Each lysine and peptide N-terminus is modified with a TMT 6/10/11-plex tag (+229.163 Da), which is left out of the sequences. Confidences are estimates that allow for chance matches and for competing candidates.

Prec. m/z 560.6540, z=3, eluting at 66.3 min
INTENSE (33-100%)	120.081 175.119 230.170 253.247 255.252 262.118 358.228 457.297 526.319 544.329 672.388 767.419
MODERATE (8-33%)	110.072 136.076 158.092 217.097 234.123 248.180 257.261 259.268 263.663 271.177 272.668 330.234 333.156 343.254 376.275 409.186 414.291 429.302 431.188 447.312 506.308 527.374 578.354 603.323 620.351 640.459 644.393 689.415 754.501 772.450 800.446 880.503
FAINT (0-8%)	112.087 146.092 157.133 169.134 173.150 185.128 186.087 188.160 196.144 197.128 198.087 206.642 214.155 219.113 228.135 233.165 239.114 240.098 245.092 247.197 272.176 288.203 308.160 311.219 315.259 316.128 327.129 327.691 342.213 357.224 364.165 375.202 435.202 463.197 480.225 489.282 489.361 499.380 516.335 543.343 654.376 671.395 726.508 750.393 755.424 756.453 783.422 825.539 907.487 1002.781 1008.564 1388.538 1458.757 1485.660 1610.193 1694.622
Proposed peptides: {"QVSQQIFNFAIR": "99%"}
Elemental formula: C74[13C]4H123N20[15N]O20
Calculated mass: 1678.9358 Da
Precursor mass error: +2.6 ppm
Matched intensity: 61%
Cleavages seen: 10 of 11
Precursor neutral mass: 1678.940 Da
Residues whose order the peaks leave open: F9-A10
Fragment annotation: 112.087 is imm(R-NH3) | 120.081 is imm(F) | 157.133 is internal AI-CO | 158.092 is y1-NH3 | 175.119 is y1 | 185.128 is internal AI | 219.113 is internal FA | 230.170 is cleaved tag | 234.123 is internal FN-CO | 262.118 is internal FN | 271.177 is y2-NH3 | 288.203 is y2 | 330.234 is a1 | 333.156 is internal NFA | 342.213 is y3-NH3 | 358.228 is b1 | 375.202 is internal IFN | 409.186 is internal FNF | 429.302 is a2 | 457.297 is b2 | 480.225 is internal FNFA | 489.282 is y4-NH3 | 506.308 is y4 | 516.335 is a3 | 526.319 is b3-H2O | 544.329 is b3 | 603.323 is y5-NH3 | 620.351 is y5 | 644.393 is a4 | 654.376 is b4-H2O | 672.388 is b4 | 750.393 is y6-NH3 | 767.419 is y6 | 772.450 is a5 | 783.422 is b5-NH3 | 800.446 is b5 | 880.503 is y7 | 1008.564 is y8

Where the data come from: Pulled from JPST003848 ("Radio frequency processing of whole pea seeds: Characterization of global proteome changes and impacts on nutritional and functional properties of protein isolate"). The sample under study is from Lathyrus oleraceus subsp. oleraceus. The sample: material: seed protein isolate. The proteins had been digested by trypsin. Data acquired on Q Exactive.